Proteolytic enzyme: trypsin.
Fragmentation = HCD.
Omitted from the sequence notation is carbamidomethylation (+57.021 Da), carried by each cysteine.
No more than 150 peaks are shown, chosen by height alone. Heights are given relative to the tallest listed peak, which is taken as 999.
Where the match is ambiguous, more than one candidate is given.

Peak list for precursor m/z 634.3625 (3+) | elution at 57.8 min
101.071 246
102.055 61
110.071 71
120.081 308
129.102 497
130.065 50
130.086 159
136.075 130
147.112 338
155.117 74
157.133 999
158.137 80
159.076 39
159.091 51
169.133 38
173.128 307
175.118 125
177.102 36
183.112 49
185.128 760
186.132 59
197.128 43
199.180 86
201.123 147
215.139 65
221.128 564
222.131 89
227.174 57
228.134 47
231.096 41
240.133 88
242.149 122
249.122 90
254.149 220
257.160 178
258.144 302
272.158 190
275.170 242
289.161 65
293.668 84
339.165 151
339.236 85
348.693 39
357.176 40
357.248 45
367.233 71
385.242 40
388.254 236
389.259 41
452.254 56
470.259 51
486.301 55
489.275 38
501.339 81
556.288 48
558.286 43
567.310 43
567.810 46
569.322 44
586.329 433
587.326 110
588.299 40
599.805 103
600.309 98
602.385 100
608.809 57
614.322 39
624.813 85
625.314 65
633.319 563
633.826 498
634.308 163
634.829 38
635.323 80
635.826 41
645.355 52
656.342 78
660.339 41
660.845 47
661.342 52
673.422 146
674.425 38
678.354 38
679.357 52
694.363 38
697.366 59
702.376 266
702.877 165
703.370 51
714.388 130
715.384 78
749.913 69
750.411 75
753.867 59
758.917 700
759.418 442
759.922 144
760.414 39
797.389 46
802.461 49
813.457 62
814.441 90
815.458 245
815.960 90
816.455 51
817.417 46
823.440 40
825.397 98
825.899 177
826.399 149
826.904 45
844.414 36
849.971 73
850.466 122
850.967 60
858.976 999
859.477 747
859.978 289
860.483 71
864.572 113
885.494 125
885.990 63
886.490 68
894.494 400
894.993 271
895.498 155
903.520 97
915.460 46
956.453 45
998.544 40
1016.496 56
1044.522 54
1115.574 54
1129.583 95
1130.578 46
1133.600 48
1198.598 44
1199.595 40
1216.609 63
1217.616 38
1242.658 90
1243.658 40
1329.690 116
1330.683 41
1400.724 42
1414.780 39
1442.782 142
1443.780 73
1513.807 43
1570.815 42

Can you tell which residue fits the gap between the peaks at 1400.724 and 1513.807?
gap=113.083; residue=leucine or isoleucine (L/I); residue mass=113.084

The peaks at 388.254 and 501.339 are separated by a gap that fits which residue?
A gap of 113.085 fits leucine or isoleucine (L/I), residue mass 113.084.

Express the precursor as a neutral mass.
1900.066 Da, obtained as 3 × (m/z − 1.00728).

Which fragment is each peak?
147.112: y1+, 275.170: y2+, 388.254: y3+, 501.339: y4+, 602.385: y5+, 673.422: y6+, 802.461: y7+, 1133.600: y10+, 567.310: y10++, 645.355: y11++, 702.376: y12++, 758.917: y13++, 815.458: y14++, 858.976: y15++, 894.494: y16++, 185.128: b2+, 272.158: b3+, 385.242: b4+, 1400.724: b13+, 1513.807: b14+, 129.102: y1-H2O+, 130.086: y1-NH3+, 257.160: y2-H2O+, 258.144: y2-NH3+, 885.494: y8-H2O+, 749.913: y13-H2O++, 750.411: y13-NH3++, 849.971: y15-H2O++, 850.466: y15-NH3++, 254.149: b3-H2O+, 367.233: b4-H2O+, 157.133: a2+, 357.248: a4+, 159.076: AS internal, 173.128: SI-CO internal, 183.112: SI-H2O internal, 197.128: TL-H2O internal, 199.180: IL-CO internal, 201.123: SI internal, 215.139: TL internal, 227.174: IL internal, 228.134: LN internal, 231.096: TE internal, 242.149: LQ internal, 101.071: imm. Q, 102.055: imm. E, 158.137: a2+ 13C, 186.132: b2+ 13C, 389.259: y3+ 13C, 567.810: y10++ 13C, 674.425: y6+ 13C, 702.877: y12++ 13C, 759.418: y13++ 13C, 759.922: y13++ 13C2, 815.960: y14++ 13C, 816.455: y14++ 13C2, 850.967: y15-NH3++ 13C, 859.477: y15++ 13C, 859.978: y15++ 13C2, 860.483: y15++ 13C3, 894.993: y16++ 13C, 895.498: y16++ 13C2

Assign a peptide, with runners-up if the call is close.
LASILNRTETEATLLQK 99%

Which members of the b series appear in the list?
b2, b3, b4, b13 and b14.

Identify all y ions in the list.
y1, y2, y3, y4, y5, y6, y7, y10, y11, y12, y13, y14, y15 and y16.

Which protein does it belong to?
Coiled-coil domain-containing protein 40 (CCDC40, Q4G0X9), residues 551 to 567.